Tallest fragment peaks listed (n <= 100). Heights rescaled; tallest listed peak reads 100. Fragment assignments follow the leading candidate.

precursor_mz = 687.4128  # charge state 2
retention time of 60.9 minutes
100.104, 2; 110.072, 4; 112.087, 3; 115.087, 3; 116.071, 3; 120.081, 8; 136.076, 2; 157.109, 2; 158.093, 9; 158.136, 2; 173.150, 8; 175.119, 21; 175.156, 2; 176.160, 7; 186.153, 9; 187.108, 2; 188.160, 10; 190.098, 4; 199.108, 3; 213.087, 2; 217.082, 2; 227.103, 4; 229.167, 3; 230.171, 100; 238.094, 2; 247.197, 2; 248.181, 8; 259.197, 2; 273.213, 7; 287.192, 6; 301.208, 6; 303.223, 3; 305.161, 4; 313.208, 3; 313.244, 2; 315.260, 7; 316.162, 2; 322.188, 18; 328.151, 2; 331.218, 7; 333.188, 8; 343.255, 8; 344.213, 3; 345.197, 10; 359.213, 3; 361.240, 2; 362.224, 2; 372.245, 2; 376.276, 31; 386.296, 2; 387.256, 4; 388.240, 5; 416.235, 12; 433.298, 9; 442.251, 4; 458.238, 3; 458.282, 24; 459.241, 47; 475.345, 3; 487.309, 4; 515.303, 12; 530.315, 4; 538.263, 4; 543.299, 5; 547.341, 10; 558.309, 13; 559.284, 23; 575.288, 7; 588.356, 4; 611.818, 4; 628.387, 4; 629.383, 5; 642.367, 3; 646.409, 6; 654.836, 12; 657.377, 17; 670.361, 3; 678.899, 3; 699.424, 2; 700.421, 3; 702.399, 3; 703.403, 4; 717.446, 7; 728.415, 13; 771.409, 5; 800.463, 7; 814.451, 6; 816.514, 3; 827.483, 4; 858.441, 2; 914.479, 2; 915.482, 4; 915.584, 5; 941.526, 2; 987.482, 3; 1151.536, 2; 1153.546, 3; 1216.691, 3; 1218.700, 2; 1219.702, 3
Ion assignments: cleaved tag at 230.171 | a_1 at 259.197 | b_1 at 287.192 | b_2 at 344.213 | y_1 at 376.276 | y_2 at 433.298 | b_3 at 459.241 | y_3-NH3 at 530.315 | y_3 at 547.341 | b_4 at 558.309 | y_4-NH3 at 629.383 | y_4 at 646.409 | b_5 at 657.377 | p-NH3^2 at 678.899 | y_5-NH3 at 700.421 | y_5 at 717.446 | b_6 at 728.415 | y_6 at 816.514 | b_7 at 827.483 | y_7 at 915.584 | b_8 at 941.526
Top candidate: [+229.1629]-GGDVVAVNGK[+229.1629]
Assignment confidence: very strong
PTMs: a TMT 6/10/11-plex tag on the N-terminus and a TMT 6/10/11-plex tag on K10
Calculated monoisotopic mass: 1372.8080 Da
Precursor error: +2.2 ppm
Matched intensity: 41%
Cleavages seen: 9 of 9
Measured neutral mass: 1372.811 Da
Order not fixed by the main ion series: none

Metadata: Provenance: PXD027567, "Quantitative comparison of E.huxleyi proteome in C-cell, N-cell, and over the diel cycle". The sample comes from Emiliania huxleyi. The protein sample was treated with trypsin for digestion. Fragmentation: HCD; instrument: Q Exactive HF.